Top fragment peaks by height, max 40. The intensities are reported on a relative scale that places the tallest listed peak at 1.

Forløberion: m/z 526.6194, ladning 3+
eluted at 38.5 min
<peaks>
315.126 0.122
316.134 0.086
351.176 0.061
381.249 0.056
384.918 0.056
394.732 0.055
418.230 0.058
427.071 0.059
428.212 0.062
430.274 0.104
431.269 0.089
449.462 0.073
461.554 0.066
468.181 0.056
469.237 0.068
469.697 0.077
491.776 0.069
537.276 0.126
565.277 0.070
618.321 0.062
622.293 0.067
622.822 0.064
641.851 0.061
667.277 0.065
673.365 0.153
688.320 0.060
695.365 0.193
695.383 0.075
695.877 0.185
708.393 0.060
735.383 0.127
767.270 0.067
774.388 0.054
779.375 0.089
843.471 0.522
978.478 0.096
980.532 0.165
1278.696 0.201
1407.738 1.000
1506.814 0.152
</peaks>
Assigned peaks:
ion	m/z
y(6)	673.365
y(8)	843.471
y(9)	980.532
y(12)	1278.696
y(13)	1407.738
y(14)	1506.814
b(7)	735.383
y(13)-H2O^2+	695.365
b(8)-H2O	774.388
int ENAL	428.212
Call: AVENALHGLGWPSVK
Certainty: 0.99
Also possible: nothing close
Mods: none
Formula: C72H112N20O20
Calculated monoisotopic mass: 1576.8362 Da
Precursor mass error: +0.1 ppm
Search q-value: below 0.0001
Protein's organism: Caulobacter vibrioides
Measured neutral mass: 1576.836 Da

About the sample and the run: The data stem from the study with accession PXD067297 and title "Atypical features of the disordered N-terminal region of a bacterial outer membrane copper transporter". The sample was taken from Caulobacter vibrioides NA1000. Conditions of this sample: strain: NA1000; medium: PYE. The proteins underwent trypsin digestion. Instrument = timsTOF Pro.